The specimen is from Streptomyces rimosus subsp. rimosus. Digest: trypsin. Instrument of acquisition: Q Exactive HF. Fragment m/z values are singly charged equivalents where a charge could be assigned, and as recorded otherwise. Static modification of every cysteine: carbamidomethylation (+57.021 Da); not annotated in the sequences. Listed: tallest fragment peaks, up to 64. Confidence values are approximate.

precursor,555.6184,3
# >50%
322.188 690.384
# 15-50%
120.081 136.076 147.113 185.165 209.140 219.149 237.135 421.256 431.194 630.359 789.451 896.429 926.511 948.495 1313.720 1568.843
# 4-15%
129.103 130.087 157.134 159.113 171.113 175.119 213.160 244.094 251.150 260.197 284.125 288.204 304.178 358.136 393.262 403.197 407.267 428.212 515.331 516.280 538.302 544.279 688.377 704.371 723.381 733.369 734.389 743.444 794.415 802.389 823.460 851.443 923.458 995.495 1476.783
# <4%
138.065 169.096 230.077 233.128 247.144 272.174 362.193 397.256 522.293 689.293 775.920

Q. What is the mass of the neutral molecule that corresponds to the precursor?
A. The m/z less the proton mass (1.00728), all multiplied by 3, is 1663.833 Da.

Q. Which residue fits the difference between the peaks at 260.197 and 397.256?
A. For a gap of 137.059, the match is histidine (H), with residue mass 137.059.

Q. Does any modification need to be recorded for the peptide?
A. None.

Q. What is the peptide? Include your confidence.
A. FVNDQLPYYQHIK [almost certain]

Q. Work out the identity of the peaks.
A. 120.081 F immonium, 129.103 y1-H2O, 130.087 y1-NH3, 136.076 Y immonium, 147.113 y1, 219.149 a2, 247.144 b2, 260.197 y2, 397.256 y3, 688.377 y5, 851.443 y6, 948.495 y7

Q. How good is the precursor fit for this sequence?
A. The deviation from the calculated m/z of 555.6192 is -1.5 ppm.